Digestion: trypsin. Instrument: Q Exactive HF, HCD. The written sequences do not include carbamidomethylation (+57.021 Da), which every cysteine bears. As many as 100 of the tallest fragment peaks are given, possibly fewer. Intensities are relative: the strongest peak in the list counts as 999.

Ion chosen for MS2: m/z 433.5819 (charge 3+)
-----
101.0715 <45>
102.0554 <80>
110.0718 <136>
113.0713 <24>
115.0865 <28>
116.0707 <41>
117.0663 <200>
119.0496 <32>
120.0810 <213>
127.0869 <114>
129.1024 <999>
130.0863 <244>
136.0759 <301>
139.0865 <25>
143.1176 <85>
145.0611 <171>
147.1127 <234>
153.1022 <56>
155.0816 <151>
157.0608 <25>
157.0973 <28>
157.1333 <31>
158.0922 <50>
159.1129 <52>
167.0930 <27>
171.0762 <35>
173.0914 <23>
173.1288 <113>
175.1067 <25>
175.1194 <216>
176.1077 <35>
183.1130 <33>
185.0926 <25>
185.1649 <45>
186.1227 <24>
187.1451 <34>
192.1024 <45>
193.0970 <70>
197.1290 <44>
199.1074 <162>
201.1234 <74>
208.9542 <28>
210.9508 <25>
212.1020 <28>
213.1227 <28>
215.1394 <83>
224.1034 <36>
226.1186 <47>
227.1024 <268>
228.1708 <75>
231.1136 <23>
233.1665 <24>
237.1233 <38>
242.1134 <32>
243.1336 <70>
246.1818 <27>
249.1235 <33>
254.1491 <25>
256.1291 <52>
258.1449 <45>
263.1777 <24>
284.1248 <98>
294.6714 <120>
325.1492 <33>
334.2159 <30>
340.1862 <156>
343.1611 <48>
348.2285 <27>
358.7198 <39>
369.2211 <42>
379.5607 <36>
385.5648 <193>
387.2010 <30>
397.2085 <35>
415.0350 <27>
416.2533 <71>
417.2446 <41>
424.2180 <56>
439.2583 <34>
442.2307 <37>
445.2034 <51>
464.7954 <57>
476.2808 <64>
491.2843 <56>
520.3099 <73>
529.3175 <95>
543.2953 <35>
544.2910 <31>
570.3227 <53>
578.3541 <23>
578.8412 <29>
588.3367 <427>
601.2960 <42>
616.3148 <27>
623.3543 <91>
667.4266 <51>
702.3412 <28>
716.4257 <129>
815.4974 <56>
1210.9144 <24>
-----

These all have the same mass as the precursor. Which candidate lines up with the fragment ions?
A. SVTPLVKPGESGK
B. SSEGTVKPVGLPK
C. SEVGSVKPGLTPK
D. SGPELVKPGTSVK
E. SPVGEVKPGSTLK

Candidate D.

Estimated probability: 0.99
Explained peaks:
  147.1127 y1
  246.1818 y2
  491.2843 y5
  588.3367 y6
  294.6714 y6^2
  716.4257 y7
  358.7198 y7^2
  815.4974 y8
  464.7954 y9^2
  529.3175 y10^2
  385.5648 y11^3
  145.0611 b2
  242.1134 b3
  129.1024 y1-H2O
  130.0863 y1-NH3
  228.1708 y2-H2O
  416.2533 y4-H2O
  570.3227 y6-H2O
  520.3099 y10-H2O^2
  224.1034 b3-H2O
  117.0663 a2
  256.1291 PGT internal
  284.1248 GPE internal
  340.1862 PEL internal
  343.1611 PGTS internal
  397.2085 GPEL internal
  439.2583 PELV internal
  442.2307 PGTSV internal
  102.0554 imm. E